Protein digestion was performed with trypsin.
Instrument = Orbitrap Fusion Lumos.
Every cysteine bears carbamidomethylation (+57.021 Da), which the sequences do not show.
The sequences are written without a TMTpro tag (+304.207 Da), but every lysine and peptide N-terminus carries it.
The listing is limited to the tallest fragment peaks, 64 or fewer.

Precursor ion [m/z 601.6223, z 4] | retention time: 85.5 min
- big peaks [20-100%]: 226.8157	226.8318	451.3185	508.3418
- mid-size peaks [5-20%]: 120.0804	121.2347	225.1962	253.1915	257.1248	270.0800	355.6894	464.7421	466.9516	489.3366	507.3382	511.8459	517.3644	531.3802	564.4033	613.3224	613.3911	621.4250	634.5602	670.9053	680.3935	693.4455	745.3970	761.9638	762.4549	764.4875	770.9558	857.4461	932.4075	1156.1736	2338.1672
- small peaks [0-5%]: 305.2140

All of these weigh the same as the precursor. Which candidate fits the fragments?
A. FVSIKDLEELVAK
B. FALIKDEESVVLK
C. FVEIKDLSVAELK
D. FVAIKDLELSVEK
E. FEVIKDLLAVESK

The answer is C. Matched b and y ions by option: 3 for A, 2 for B, 8 for C, 1 for D and 4 for E.

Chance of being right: 99%
Marked peaks: imm F (120.0804), whole tag (305.2140), y1 (451.3185), y2 (564.4033), b5++ (613.3911), b6++ (670.9053), b3 (680.3935), y3 (693.4455), b8-H2O++ (761.9638), b8-NH3++ (762.4549), y4 (764.4875), b8++ (770.9558)